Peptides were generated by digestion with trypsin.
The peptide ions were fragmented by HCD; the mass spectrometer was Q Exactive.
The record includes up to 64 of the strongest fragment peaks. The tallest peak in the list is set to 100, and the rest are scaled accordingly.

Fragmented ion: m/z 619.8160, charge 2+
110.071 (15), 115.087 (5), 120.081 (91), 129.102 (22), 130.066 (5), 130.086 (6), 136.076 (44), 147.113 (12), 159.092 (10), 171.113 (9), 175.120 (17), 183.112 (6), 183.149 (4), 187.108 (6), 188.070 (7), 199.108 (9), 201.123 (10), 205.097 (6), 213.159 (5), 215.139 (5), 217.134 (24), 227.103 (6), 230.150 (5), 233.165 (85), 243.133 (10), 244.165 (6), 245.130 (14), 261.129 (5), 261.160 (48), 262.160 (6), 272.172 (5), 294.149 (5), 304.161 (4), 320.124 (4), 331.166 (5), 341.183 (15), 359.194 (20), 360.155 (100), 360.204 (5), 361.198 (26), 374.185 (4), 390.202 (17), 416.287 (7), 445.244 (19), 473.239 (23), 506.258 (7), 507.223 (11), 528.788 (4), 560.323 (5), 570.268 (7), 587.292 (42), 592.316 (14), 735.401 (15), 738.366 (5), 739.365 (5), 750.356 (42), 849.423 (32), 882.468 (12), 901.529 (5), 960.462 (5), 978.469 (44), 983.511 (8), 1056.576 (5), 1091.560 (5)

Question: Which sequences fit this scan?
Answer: {"FLEVYPEWR": "near certain"}

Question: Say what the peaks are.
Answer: 120.08 = imm. F, 233.17 = a2, 261.16 = b2, 136.08 = imm. Y, 978.47 = y7, 587.29 = y4, 750.36 = y5, 849.42 = y6, 361.20 = y2, 175.12 = y1, 390.20 = b3, 243.13 = int. LE, 159.09 = imm. W, 199.11 = int. PE-CO, 570.27 = y4-NH3, 227.10 = int. PE, 1091.56 = y8, 960.46 = y7-H2O, 215.14 = int. LE-CO, 294.15 = y4++

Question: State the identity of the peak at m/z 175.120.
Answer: That's y1 at m/z 175.120, in other words the last residue (R), charge 1+.

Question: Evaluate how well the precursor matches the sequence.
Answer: Theoretical m/z 619.8139; mass error +3.5 ppm.

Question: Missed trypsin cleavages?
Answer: No site was missed.

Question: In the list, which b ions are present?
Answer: b2 and b3.